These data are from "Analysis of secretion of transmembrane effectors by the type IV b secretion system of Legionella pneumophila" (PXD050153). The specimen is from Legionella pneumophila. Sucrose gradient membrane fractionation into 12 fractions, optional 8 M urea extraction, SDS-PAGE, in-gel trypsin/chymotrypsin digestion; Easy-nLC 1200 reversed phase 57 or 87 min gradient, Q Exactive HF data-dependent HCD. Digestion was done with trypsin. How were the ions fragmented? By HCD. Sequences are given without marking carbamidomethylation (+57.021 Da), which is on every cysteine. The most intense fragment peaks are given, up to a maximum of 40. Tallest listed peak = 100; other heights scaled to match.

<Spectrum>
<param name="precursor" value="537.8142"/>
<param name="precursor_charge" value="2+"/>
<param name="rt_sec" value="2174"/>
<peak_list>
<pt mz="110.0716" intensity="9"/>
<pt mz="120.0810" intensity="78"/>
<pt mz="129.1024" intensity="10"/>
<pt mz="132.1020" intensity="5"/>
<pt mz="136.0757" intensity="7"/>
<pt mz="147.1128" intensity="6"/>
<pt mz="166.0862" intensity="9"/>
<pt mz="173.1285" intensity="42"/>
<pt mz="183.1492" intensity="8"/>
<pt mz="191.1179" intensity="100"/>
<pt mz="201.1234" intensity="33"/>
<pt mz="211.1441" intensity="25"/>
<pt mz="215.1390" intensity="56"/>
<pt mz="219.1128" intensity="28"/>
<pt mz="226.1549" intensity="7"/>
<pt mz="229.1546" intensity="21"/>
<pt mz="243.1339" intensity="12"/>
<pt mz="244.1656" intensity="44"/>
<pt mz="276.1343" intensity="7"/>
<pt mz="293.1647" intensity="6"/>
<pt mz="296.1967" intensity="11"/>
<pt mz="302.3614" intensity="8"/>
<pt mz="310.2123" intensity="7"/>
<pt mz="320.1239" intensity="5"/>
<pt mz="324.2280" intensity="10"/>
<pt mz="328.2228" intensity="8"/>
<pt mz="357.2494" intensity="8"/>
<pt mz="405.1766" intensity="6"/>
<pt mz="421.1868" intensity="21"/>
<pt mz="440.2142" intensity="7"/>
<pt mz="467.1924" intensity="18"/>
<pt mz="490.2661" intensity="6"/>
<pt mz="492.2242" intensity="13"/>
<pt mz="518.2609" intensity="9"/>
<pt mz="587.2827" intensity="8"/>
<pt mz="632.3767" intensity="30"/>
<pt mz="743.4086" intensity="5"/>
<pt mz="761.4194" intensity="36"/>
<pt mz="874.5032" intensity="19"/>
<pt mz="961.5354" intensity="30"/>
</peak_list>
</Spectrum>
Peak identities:
* 147.1128 = y(1)
* 244.1656 = y(2)
* 357.2494 = y(3)
* 632.3767 = y(6)
* 761.4194 = y(7)
* 874.5032 = y(8)
* 961.5354 = y(9)
* 201.1234 = b(2)
* 129.1024 = y(1)-H2O
* 226.1549 = y(2)-H2O
* 743.4086 = y(7)-H2O
* 296.1967 = b(3)-H2O
* 173.1285 = a(2)
* 183.1492 = int. LP-CO
* 191.1179 = int. AF-CO
* 211.1441 = int. LP
* 215.1390 = int. IE-CO
* 219.1128 = int. AF
* 243.1339 = int. IE
* 276.1343 = int. GAF
* 405.1766 = int. EGAF
* 120.0810 = Imm-F
Call: ISIEGAFLPK
Confidence in the match: high
Modifications: none
Formula: C51H83N11O14
Error: +1.6 ppm
Explained intensity: 77%
Backbone bonds with an ion: 7 of 9
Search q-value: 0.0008
Observed mass: 1073.614 Da
Order not shown by the fragments: G5-F7